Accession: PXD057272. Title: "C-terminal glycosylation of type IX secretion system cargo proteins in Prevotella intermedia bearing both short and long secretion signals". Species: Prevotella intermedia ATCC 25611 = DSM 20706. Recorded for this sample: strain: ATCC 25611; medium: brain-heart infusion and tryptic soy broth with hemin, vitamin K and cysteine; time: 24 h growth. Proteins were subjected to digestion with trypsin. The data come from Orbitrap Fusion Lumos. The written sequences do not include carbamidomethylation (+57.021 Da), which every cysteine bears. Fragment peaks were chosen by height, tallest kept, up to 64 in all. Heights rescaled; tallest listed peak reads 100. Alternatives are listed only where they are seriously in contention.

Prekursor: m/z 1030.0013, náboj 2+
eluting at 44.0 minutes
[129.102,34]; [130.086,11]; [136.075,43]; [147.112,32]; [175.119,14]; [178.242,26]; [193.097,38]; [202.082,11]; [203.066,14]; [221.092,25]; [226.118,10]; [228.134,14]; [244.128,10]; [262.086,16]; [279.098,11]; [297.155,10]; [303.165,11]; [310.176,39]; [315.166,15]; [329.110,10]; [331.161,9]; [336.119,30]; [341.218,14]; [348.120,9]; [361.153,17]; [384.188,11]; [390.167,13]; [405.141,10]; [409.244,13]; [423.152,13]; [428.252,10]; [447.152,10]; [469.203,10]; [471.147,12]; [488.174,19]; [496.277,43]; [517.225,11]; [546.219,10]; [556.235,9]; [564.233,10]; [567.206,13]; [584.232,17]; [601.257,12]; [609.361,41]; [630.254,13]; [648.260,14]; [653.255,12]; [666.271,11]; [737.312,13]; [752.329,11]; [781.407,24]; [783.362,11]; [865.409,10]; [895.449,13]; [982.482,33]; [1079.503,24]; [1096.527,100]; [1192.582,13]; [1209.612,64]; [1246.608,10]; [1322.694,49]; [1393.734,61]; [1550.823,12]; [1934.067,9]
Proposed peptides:
* GYDSSGVALINSNGDLSVYK (prob. 0.99)
Formula: C89H139N23O33 | Monoisotopic mass: 2057.9906 Da | Mass error: -1.2 ppm | Explained intensity: 73% | Taxon: Prevotella intermedia | Precursor neutral mass: 2057.988 Da | Order not fixed by the main ion series: G1-Y2, S5-G6, G14-D15
Matched peaks:
147.112	y1
310.176	y2
409.244	y3
496.277	y4
609.361	y5
781.407	y7
895.449	y8
982.482	y9
1096.527	y10
1209.612	y11
1322.694	y12
1393.734	y13
221.092	b2
336.119	b3
423.152	b4
567.206	b6
666.271	b7
737.312	b8
129.102	y1-H2O
130.086	y1-NH3
1079.503	y10-NH3
1192.582	y11-NH3
405.141	b4-H2O
648.260	b7-H2O
193.097	a2
202.082	internal NS
203.066	internal DS
226.118	internal SGV-H2O
228.134	internal IN
244.128	internal SGV
279.098	internal YD
297.155	internal INS-H2O
315.166	internal INS
331.161	internal SSGV
341.218	internal LIN
428.252	internal LINS
136.075	imm Y